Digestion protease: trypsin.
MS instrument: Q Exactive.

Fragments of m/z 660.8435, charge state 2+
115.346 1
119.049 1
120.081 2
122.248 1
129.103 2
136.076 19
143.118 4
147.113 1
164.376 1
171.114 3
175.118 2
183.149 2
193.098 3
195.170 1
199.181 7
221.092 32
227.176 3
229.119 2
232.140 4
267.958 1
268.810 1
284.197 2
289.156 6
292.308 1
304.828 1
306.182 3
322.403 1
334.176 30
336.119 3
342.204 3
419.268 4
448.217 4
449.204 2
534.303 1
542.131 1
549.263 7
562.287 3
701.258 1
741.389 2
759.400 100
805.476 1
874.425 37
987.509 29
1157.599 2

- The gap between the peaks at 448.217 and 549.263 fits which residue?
  For a gap of 101.046, the match is threonine (T), with residue mass 101.048.

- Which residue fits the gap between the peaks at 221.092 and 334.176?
  Gap: 113.084 | Match: leucine or isoleucine (L/I) | Residue mass: 113.084

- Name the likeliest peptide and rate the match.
  YGIIDPLTSEGR, 0.99

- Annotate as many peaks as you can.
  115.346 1 ?
119.049 1 ?
120.081 2 ?
122.248 1 ?
129.103 2 ?
136.076 19 immonium Y
143.118 4 internal-GI-CO
147.113 1 ?
164.376 1 ?
171.114 3 internal-GI
175.118 2 y1
183.149 2 ?
193.098 3 a2
195.170 1 ?
199.181 7 internal-II-CO
221.092 32 b2
227.176 3 internal-II
229.119 2 internal-ID
232.140 4 y2
267.958 1 ?
268.810 1 ?
284.197 2 internal-GII
289.156 6 ?
292.308 1 ?
304.828 1 ?
306.182 3 a3
322.403 1 ?
334.176 30 b3
336.119 3 ?
342.204 3 internal-IID
419.268 4 ?
448.217 4 y4
449.204 2 ?
534.303 1 ?
542.131 1 ?
549.263 7 y5
562.287 3 b5
701.258 1 ?
741.389 2 y7-H2O
759.400 100 y7
805.476 1 ?
874.425 37 y8
987.509 29 y9
1157.599 2 ?